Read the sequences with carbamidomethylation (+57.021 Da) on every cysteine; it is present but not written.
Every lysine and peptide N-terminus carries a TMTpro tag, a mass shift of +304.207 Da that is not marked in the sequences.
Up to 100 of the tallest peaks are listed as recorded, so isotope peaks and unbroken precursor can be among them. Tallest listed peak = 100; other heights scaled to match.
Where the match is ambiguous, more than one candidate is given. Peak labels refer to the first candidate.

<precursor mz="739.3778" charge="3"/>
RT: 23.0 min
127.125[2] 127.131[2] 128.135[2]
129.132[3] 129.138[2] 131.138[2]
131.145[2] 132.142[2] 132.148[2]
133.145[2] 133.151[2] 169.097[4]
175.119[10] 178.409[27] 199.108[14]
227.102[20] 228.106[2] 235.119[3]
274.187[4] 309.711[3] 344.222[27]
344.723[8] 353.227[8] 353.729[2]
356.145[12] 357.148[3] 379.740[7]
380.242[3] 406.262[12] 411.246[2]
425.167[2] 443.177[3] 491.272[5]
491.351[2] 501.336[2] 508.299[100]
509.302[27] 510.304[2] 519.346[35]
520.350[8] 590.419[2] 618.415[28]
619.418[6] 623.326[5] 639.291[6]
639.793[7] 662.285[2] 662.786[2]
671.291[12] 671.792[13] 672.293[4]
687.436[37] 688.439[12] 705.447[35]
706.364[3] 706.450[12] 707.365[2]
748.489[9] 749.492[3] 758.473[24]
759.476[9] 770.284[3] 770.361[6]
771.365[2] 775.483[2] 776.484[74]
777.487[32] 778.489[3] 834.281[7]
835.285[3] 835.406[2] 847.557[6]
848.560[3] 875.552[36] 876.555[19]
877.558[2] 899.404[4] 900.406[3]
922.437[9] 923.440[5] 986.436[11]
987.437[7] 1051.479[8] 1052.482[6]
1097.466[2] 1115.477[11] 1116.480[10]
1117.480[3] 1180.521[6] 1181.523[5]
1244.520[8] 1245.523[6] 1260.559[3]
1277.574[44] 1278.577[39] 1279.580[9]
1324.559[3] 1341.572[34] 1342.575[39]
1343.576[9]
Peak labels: 175.119: y1, 274.187: y2, 411.246: y3, 508.299: y4, 623.326: y5, 770.361: y6, 899.404: y7, 986.436: y8, 1115.477: y9, 1244.520: y10, 1341.572: y11, 671.291: y11^2+, 406.262: b1, 519.346: b2, 618.415: b3, 705.447: b4, 776.484: b5, 875.552: b6, 491.272: y4-NH3, 706.364: y6-CH4SO, 835.406: y7-CH4SO, 922.437: y8-CH4SO, 1051.479: y9-CH4SO, 1097.466: y9-H2O, 1180.521: y10-CH4SO, 1277.574: y11-CH4SO, 639.291: y11-CH4SO^2+, 662.285: y11-H2O^2+, 501.336: b2-H2O, 687.436: b4-H2O, 758.473: b5-H2O, 491.351: a2, 590.419: a3, 748.489: a5, 847.557: a6, 199.108: PE-CO internal, 227.102: PE internal, 235.119: PH internal, 356.145: PEE internal, 443.177: PEES internal, 127.125: reporter, 127.131: reporter, 128.135: reporter, 129.132: reporter, 129.138: reporter, 131.138: reporter, 131.145: reporter, 132.142: reporter, 132.148: reporter, 133.145: reporter, 133.151: reporter, 228.106: PE internal isotope, 357.148: PEE internal isotope, 509.302: y4 isotope, 510.304: y4 2nd isotope, 520.350: b2 isotope, 619.418: b3 isotope, 639.793: y11-CH4SO^2+ isotope, 662.786: y11-H2O^2+ isotope, 671.792: y11^2+ isotope, 672.293: y11^2+ 2nd isotope, 688.439: b4-H2O isotope, 706.450: b4 isotope, 707.365: y6-CH4SO isotope, 749.492: a5 isotope, 759.476: b5-H2O isotope, 771.365: y6 isotope, 777.487: b5 isotope, 778.489: b5 2nd isotope, 848.560: a6 isotope, 876.555: b6 isotope, 877.558: b6 2nd isotope, 900.406: y7 isotope, 923.440: y8-CH4SO isotope, 987.437: y8 isotope, 1052.482: y9-CH4SO isotope, 1116.480: y9 isotope, 1117.480: y9 2nd isotope, 1181.523: y10-CH4SO isotope, 1245.523: y10 isotope, 1278.577: y11-CH4SO isotope, 1279.580: y11-CH4SO 2nd isotope, 1342.575: y11 isotope, 1343.576: y11 2nd isotope
Best hit: TLVSAVPEESEM[+15.9949]DPHVR
Assignment confidence: almost certain
Mods: oxidation on M12 | Molecular formula: C88[13C]7H155N23[15N]2O33S | Theoretical neutral mass: 2215.1115 Da | Precursor mass error: +0.0 ppm | Explained intensity: 90% | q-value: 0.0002

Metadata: Organism of origin: Homo sapiens. Digestion: trypsin. How were the spectra acquired? On Orbitrap Fusion Lumos, using HCD.